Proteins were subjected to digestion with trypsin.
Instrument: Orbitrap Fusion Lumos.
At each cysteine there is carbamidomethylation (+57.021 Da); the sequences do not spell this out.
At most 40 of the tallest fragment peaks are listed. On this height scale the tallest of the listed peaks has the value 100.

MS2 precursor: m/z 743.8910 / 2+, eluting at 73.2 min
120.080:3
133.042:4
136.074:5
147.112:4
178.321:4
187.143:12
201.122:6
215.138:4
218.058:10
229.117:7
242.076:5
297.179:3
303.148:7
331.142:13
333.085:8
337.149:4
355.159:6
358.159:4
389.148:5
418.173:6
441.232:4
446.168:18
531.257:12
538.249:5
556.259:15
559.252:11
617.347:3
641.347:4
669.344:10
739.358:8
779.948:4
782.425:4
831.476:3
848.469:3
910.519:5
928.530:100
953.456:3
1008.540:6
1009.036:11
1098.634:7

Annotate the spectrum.
y1 +K 147.112
y5 617.347
y7 +TL 831.476
y8 +P 928.530
y10 +GI 1098.634
b2 +LD 229.117
b3 +C 389.148
b4 +G 446.168
b5 +I 559.252
y8-H2O 910.519
a2 201.122
a4 418.173
a5 531.257
TL-CO internal 187.143
TL internal 215.138
CG internal 218.058
CGI internal 331.142
DCG internal 333.085
LED internal 358.159
PTLE internal 441.232
PTLED internal 556.259
PTLEDI internal 669.344
imm. C(cam) 133.042

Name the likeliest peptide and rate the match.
{"LDCGIPTLEDIIK": 0.99}

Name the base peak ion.
The peak at m/z 928.530 is the ion y8, which here means the last 8 residues (PTLEDIIK), charge 1+.

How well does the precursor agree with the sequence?
Expected m/z 743.8947; deviation -5.0 ppm.